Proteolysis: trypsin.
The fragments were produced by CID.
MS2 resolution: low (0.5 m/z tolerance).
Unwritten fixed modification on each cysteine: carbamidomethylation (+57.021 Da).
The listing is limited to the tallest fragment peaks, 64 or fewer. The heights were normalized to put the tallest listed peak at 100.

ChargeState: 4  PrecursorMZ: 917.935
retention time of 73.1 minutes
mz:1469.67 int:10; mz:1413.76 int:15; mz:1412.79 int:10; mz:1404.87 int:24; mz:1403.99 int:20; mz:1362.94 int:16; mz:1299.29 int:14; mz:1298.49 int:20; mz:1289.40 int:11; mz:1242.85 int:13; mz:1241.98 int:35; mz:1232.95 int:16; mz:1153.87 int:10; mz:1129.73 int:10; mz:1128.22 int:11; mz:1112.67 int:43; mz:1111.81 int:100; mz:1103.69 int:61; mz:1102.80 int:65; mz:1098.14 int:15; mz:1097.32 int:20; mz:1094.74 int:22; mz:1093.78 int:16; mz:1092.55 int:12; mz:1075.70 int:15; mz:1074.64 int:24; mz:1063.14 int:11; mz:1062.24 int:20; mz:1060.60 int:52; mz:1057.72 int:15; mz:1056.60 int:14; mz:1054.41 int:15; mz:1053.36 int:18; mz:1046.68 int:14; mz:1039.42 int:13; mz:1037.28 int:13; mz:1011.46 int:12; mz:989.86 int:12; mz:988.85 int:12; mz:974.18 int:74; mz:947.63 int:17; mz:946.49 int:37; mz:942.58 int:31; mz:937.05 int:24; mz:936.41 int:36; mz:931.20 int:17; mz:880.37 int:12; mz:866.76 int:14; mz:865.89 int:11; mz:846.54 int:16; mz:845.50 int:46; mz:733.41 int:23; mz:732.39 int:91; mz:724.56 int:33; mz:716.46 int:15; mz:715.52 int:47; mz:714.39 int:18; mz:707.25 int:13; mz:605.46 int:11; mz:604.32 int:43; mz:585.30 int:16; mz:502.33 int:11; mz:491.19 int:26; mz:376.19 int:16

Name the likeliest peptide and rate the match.
1. MDLSGNEIEYMEPHVFETVPYLQTLQLDSNR - 0.98

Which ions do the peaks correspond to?
376.19 y3 | 491.19 y4 | 604.32 y5 | 605.46 y5 iso1 | 714.39 y6-H2O | 724.56 y12^2 | 732.39 y6 | 733.41 y6 iso1 | 845.50 y7 | 846.54 y7 iso1 | 946.49 y8 | 947.63 y8 iso1 | 1011.46 b17^2 | 1056.60 y9-H2O | 1062.24 b18^2 | 1074.64 y9 | 1075.70 y9 iso1 | 1111.81 b19^2 | 1241.98 b21^2 | 1412.79 b24^2 | 1469.67 b25^2

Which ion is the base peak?
Ion: b19^2. m/z: 1111.81. Corresponds to the first 19 residues (MDLSGNEIEYMEPHVFETV), charge 2+.

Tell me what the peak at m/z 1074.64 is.
The ion y9 gives the peak at m/z 1074.64; it corresponds to the last 9 residues (QTLQLDSNR), charge 1+.

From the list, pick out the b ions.
b17, b18, b19, b21, b24 and b25.

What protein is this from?
Leucine-rich repeat transmembrane neuronal protein 1 (Lrrtm1, Q8K377, Mus musculus), residues 261 to 291.